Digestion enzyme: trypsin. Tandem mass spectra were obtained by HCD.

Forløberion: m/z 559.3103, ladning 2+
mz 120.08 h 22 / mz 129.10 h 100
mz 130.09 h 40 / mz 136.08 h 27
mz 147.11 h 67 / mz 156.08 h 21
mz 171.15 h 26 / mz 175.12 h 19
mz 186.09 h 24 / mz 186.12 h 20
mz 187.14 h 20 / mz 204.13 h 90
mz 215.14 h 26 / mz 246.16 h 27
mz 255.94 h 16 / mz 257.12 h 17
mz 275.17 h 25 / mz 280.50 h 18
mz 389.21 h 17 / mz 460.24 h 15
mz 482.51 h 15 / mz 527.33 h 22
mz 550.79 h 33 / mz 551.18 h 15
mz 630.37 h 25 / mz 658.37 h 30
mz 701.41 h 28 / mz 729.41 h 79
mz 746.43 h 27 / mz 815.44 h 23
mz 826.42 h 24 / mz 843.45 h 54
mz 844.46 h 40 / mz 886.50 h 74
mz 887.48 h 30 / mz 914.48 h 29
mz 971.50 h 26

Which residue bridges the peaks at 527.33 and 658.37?
The observed gap, 131.04, agrees with the residue mass of methionine (M), 131.04.

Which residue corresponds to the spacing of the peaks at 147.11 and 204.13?
The observed gap, 57.02, agrees with the residue mass of glycine (G), 57.02.

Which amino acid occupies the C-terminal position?
Lysine [K].

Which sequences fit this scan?
RGLLSMANAGK
Chance of being right: 99%

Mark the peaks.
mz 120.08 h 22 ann n/a / mz 129.10 h 100 ann y1-H2O
mz 130.09 h 40 ann y1-NH3 / mz 136.08 h 27 ann n/a
mz 147.11 h 67 ann y1 / mz 156.08 h 21 ann n/a
mz 171.15 h 26 ann n/a / mz 175.12 h 19 ann n/a
mz 186.09 h 24 ann internal AN / mz 186.12 h 20 ann y2-H2O
mz 187.14 h 20 ann n/a / mz 204.13 h 90 ann y2
mz 215.14 h 26 ann n/a / mz 246.16 h 27 ann n/a
mz 255.94 h 16 ann n/a / mz 257.12 h 17 ann internal ANA
mz 275.17 h 25 ann y3 / mz 280.50 h 18 ann n/a
mz 389.21 h 17 ann y4 / mz 460.24 h 15 ann y5
mz 482.51 h 15 ann n/a / mz 527.33 h 22 ann b5
mz 550.79 h 33 ann parent-NH3 2+ / mz 551.18 h 15 ann n/a
mz 630.37 h 25 ann a6 / mz 658.37 h 30 ann b6
mz 701.41 h 28 ann a7 / mz 729.41 h 79 ann b7
mz 746.43 h 27 ann n/a / mz 815.44 h 23 ann n/a
mz 826.42 h 24 ann b8-NH3 / mz 843.45 h 54 ann b8
mz 844.46 h 40 ann n/a / mz 886.50 h 74 ann y9-H2O
mz 887.48 h 30 ann y9-NH3 / mz 914.48 h 29 ann b9
mz 971.50 h 26 ann b10

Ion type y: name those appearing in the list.
y1, y2, y3, y4 and y5.

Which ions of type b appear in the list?
b5, b6, b7, b8, b9 and b10.